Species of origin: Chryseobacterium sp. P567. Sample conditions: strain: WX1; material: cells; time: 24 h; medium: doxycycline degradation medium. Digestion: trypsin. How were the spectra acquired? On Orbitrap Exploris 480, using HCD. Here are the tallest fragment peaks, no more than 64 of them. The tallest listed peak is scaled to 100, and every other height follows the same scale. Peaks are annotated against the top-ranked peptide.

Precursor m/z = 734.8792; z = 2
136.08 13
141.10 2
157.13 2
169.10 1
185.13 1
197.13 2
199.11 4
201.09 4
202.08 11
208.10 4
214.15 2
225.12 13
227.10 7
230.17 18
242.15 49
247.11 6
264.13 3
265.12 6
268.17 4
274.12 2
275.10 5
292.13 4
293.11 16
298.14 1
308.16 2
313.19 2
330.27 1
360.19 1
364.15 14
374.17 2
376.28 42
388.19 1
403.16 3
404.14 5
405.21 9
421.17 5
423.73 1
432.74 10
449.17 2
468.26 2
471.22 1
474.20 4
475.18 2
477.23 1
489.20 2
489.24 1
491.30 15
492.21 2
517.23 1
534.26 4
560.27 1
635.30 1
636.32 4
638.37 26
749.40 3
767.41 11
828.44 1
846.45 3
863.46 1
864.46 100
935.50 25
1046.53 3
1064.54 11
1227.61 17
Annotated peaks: 376.28 is y1 | 491.30 is y2 | 638.37 is y3 | 767.41 is y4 | 864.46 is y5 | 432.74 is y5²⁺ | 935.50 is y6 | 468.26 is y6²⁺ | 1064.54 is y7 | 1227.61 is y8 | 242.15 is b2 | 405.21 is b3 | 534.26 is b4 | 749.40 is y4-H2O | 846.45 is y5-H2O | 423.73 is y5-H2O²⁺ | 1046.53 is y7-H2O | 225.12 is b2-NH3 | 388.19 is b3-NH3 | 517.23 is b4-NH3 | 214.15 is a2 | 141.10 is int AP-CO | 169.10 is int AP | 199.11 is int PE-CO | 201.09 is int EA | 227.10 is int PE | 264.13 is int QY-CO | 265.12 is int YE-CO | 275.10 is int YE-H2O | 292.13 is int QY | 293.11 is int YE | 298.14 is int EAP | 364.15 is int YEA | 374.17 is int PEF | 403.16 is int QYE-H2O | 421.17 is int QYE | 489.20 is int PEFD | 492.21 is int QYEA | 136.08 is Imm-Y | 230.17 is intact tag
Call: LQYEAPEFDK[TMT6plex]
Probability correct: 99%
Also possible: none
Elemental formula: C65[13C]4H102N13[15N]O21 | Explained intensity: 88% | Cleavages seen: 8 of 9 | Residues the ladder does not order: L1-Q2